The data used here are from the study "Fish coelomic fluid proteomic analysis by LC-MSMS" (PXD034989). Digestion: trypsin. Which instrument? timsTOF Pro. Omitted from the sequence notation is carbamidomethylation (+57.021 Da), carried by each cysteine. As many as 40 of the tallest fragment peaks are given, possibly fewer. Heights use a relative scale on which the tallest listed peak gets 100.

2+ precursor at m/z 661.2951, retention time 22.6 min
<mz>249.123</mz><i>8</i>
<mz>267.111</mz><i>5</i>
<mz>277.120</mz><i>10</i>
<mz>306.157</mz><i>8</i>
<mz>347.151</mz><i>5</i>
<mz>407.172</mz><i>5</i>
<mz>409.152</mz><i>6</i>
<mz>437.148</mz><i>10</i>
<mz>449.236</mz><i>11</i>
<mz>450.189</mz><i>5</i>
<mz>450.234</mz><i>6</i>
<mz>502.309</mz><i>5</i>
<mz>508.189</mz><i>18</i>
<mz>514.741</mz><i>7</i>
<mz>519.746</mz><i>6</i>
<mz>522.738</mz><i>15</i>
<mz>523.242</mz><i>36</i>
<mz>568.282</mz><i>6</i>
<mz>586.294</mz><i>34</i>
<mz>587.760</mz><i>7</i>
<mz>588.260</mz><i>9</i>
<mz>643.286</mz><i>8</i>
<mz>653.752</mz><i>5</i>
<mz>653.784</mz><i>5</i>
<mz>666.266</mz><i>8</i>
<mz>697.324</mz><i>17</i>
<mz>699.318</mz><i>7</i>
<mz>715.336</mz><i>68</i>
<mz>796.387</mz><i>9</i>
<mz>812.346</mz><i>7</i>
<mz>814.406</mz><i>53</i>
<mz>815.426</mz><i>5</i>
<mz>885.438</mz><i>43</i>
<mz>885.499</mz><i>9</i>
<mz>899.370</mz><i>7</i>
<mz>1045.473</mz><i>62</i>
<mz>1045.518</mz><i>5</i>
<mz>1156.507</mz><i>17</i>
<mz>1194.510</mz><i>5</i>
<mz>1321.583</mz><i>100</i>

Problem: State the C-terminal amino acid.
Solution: Lysine, symbol K.

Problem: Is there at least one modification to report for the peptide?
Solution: No, none.

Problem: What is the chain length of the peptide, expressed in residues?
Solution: 12 amino acid residues.

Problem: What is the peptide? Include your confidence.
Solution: FECAVEHSAGSK (0.99)

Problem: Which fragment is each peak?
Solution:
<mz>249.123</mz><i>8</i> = a2
<mz>267.111</mz><i>5</i> = internal EH
<mz>277.120</mz><i>10</i> = b2
<mz>306.157</mz><i>8</i> = ?
<mz>347.151</mz><i>5</i> = ?
<mz>407.172</mz><i>5</i> = ?
<mz>409.152</mz><i>6</i> = a3
<mz>437.148</mz><i>10</i> = b3
<mz>449.236</mz><i>11</i> = y5
<mz>450.189</mz><i>5</i> = ?
<mz>450.234</mz><i>6</i> = ?
<mz>502.309</mz><i>5</i> = ?
<mz>508.189</mz><i>18</i> = b4
<mz>514.741</mz><i>7</i> = ?
<mz>519.746</mz><i>6</i> = ?
<mz>522.738</mz><i>15</i> = ?
<mz>523.242</mz><i>36</i> = y10^2+
<mz>568.282</mz><i>6</i> = y6-H2O
<mz>586.294</mz><i>34</i> = y6
<mz>587.760</mz><i>7</i> = y11^2+
<mz>588.260</mz><i>9</i> = y11^2+ isotope
<mz>643.286</mz><i>8</i> = ?
<mz>653.752</mz><i>5</i> = ?
<mz>653.784</mz><i>5</i> = ?
<mz>666.266</mz><i>8</i> = ?
<mz>697.324</mz><i>17</i> = y7-H2O
<mz>699.318</mz><i>7</i> = ?
<mz>715.336</mz><i>68</i> = y7
<mz>796.387</mz><i>9</i> = y8-H2O
<mz>812.346</mz><i>7</i> = ?
<mz>814.406</mz><i>53</i> = y8
<mz>815.426</mz><i>5</i> = ?
<mz>885.438</mz><i>43</i> = y9
<mz>885.499</mz><i>9</i> = ?
<mz>899.370</mz><i>7</i> = ?
<mz>1045.473</mz><i>62</i> = y10
<mz>1045.518</mz><i>5</i> = ?
<mz>1156.507</mz><i>17</i> = y11-H2O
<mz>1194.510</mz><i>5</i> = ?
<mz>1321.583</mz><i>100</i> = prec

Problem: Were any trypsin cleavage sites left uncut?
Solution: No site was missed.

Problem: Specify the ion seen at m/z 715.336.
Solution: The signal at m/z 715.336 corresponds to y7, namely the last 7 residues (EHSAGSK), charge 1+.